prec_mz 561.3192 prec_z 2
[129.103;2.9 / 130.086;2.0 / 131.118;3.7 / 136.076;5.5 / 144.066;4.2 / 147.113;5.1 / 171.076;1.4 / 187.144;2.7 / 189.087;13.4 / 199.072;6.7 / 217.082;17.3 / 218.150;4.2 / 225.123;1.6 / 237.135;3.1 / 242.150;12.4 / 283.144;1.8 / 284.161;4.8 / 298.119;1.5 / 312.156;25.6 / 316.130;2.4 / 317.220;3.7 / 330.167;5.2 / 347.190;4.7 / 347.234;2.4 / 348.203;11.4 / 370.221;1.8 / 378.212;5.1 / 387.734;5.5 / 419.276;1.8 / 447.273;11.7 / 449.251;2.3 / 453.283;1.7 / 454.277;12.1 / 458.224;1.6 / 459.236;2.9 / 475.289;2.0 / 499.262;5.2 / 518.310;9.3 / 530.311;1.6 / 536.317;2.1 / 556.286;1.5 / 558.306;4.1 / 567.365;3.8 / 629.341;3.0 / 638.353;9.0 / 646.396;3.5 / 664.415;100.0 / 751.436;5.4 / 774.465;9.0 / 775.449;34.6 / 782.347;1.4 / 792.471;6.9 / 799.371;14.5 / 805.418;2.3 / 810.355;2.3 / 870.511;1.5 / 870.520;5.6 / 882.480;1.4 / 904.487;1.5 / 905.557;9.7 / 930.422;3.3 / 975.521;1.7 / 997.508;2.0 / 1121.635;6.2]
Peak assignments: 664.42 (y6+) | 775.45 (y7-NH3+) | 312.16 (b3-H2O+) | 217.08 (b2+) | 189.09 (a2+) | 242.15 (LQ internal) | 454.28 (y4+) | 447.27 (PLHV internal) | 348.20 (PLH internal) | 905.56 (y8+) | 518.31 (PLHVA internal) | 792.47 (y7+) | 199.07 (b2-H2O+) | 1121.64 (parent+) | 330.17 (b3+) | 147.11 (y1+) | 218.15 (y2+) | 567.37 (y5+) | 317.22 (y3+) | 237.14 (HV internal) | 129.10 (y1-H2O+) | 805.42 (b7+) | 130.09 (y1-NH3+) | 453.28 (y8++) | 975.52 (b9+) | 458.22 (b4+) | 904.49 (b8+)
First choice: DTLQPLHVAK 0.99
Elemental formula: C50H84N14O15 | Mass error: -0.2 ppm | Bond coverage: 8 of 9 | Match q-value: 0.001 | Protein: Electron transfer flavoprotein subunit beta (LOC113505026, A0A7E5WRD6) | Organism: Trichoplusia ni | Observed mass: 1120.624 Da | Stretches of unproven order: D1-T2

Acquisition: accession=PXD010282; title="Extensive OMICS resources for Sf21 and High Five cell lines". The study's record names Spodoptera frugiperda and Trichoplusia ni. The sample: strain: High Five; material: cells; extract: tryptic peptides, high pH reversed-phase prefractionated; method: MaxQuant Andromeda peak list, HCD FTMS. Digestion: trypsin. These are deconvoluted peaks, so an ion of higher charge, the precursor included, can appear at its 1+ m/z.